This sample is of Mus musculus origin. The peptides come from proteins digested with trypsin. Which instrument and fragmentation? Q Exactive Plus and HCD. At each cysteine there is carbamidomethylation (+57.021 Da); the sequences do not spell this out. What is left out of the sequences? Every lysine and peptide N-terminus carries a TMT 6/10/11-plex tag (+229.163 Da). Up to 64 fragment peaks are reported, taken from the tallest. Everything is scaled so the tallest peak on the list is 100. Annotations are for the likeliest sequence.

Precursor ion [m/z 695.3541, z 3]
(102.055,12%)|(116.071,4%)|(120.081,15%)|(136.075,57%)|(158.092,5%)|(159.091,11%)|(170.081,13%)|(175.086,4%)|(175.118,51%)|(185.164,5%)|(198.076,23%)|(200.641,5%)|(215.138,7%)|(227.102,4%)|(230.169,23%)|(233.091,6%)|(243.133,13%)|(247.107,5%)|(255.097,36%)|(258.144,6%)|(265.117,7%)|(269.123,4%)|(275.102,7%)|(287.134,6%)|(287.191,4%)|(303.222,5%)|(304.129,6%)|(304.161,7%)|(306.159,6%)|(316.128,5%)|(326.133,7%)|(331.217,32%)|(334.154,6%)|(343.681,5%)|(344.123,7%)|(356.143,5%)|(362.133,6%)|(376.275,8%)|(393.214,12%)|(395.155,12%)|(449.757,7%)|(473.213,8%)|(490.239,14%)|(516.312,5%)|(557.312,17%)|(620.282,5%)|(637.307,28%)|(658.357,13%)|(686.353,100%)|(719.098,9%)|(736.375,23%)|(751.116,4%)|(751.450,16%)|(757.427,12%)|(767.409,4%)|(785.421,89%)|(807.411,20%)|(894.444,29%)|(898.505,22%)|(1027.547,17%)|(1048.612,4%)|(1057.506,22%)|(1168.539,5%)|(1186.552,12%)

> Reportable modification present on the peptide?
No reportable modification.

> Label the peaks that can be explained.
  175.12 y1 +R
  304.16 y2 +E
  490.24 y3 +W
  637.31 y4 +F
  736.38 y5 +V
  807.41 y6 +A
  894.44 y7 +S
  1057.51 y8 +Y
  1186.55 y9 +E
  331.22 b1 +T
  557.31 b3 +PE
  686.35 b4 +E
  785.42 b5 +V
  898.51 b6 +I
  1027.55 b7 +E
  158.09 y1-NH3
  287.13 y2-NH3
  473.21 y3-NH3
  620.28 y4-NH3
  1168.54 y9-H2O
  767.41 b5-H2O
  303.22 a1
  658.36 a4
  757.43 a5
  215.14 internal-IE-CO
  227.10 internal-PE
  243.13 internal-IE
  258.14 internal-SAV
  306.16 internal-FW-CO
  316.13 internal-WE
  334.15 internal-FW
  356.14 internal-PEE
  102.06 immonium E
  120.08 immonium F
  136.08 immonium Y
  159.09 immonium W
  230.17 intact tag

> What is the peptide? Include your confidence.
#1 TPEEVIEYSAVFWER [firm]

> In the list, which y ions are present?
y1, y2, y3, y4, y5, y6, y7, y8 and y9.

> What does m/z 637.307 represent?
m/z 637.307 is y4: the last 4 residues (FWER), charge 1+.